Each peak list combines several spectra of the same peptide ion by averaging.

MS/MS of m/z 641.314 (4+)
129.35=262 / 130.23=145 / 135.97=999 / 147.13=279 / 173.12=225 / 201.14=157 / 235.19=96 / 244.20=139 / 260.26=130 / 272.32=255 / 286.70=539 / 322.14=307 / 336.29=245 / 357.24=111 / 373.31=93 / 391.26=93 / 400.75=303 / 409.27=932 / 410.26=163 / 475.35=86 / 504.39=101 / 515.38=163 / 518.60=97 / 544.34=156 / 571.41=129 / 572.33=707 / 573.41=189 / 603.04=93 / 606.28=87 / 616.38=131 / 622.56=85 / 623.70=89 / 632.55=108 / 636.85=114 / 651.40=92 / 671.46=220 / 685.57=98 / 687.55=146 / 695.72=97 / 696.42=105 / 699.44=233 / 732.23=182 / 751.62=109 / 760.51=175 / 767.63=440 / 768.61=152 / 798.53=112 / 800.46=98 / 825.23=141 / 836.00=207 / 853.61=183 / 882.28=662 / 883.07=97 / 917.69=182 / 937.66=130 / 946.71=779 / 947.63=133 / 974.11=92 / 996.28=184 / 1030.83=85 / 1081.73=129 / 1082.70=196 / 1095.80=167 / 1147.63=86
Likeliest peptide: RN(deam)HYVEGGDAGNRENYINELIK
How sure: high
Next best: -
Calculated monoisotopic mass: 2561.2259 Da
Explained intensity: 66%
Cleavages seen: 15 of 21
Assignments: 135.97 [imm Y], 147.13 [y1], 244.20 [a2], 260.26 [y2], 272.32 [b2], 286.70 [b4++], 336.29 [b5++], 373.31 [y3], 391.26 [b3-H2O], 400.75 [b6++], 409.27 [b3], 410.26 [b3 isotope], 515.38 [b9++], 572.33 [b4], 573.41 [b4 isotope], 616.38 [y5], 671.46 [b5], 732.23 [y12++], 767.63 [y13++], 800.46 [b6], 825.23 [y14++], 836.00 [b15++], 853.61 [y15++], 882.28 [y16++], 917.69 [b16++], 946.71 [y17++], 974.11 [b17++], 996.28 [y18++], 1095.80 [b19++]

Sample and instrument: Taxon: Zea mays. The peptide ions were fragmented by HCD. Expect fragment mass errors of up to 0.5 m/z.